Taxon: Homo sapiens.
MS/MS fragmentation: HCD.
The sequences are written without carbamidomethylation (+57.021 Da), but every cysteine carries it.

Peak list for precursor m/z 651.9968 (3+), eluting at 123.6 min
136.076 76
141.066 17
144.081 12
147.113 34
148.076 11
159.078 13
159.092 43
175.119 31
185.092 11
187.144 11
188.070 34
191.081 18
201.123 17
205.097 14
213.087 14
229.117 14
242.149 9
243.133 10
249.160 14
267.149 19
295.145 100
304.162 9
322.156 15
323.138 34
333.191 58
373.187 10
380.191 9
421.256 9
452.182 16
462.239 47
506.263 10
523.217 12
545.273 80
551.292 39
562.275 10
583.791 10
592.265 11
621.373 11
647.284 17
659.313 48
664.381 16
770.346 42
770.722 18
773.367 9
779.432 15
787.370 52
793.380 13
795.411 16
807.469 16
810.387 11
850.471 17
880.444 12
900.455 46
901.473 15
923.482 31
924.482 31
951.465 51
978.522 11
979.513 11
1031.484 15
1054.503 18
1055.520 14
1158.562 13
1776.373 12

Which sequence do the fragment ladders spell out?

Precursor: m/z 651.9968; charge: 3+; neutral mass: 1952.969 Da.

y series, C-terminal end first, starting from the mass of water plus a proton (19.018):
y1 147.113: +128.095 = K
y2 333.191: +186.078 = W
y4 545.273: +212.082 = a gap (could be D + P, in either order)
y5 659.313: +114.040 = N
y6 787.370: +128.057 = Q
y7 900.455: +113.085 = L/I
y8 1031.484: +131.029 = M
Delta (MH+ - last y): 922.49 = residues not identified by this step

Stepping through the b ions from the N-terminus, beginning from a proton (1.007):
b? 551.292: +550.285 = residues not identified by this step
b? 664.381: +113.089 = L/I
b? 795.411: +131.030 = M
b? 923.482: +128.071 = Q
b? 1054.503: +131.021 = M

These singly charged ions give only part of the sequence: {550.285}LMQMLQN{212.082}WK. Any L could be I.

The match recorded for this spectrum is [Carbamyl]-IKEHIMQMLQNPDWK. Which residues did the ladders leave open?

[Carbamyl]-IKEH accounts for the 550.285 gap (calc. 550.286).
PD accounts for the 212.082 gap (calc. 212.080).
Its calculated mass is 1952.960 Da, and the precursor gives 1952.969.

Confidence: 0.99
Peaks accounted for:
y1	147.113
y2	333.191
y4	545.273
y5	659.313
y6	787.370
y7	900.455
y8	1031.484
b4	551.292
b5	664.381
b6	795.411
b7	923.482
b7++	462.239
b8	1054.503
y6-NH3	770.346
b4-H2O++	267.149
int(PD-CO)	185.092
int(PD)	213.087
int(LQ)	242.149
int(IMQ)	373.187
int(EHI)	380.191
imm(W)	159.092
b7 M+1	924.482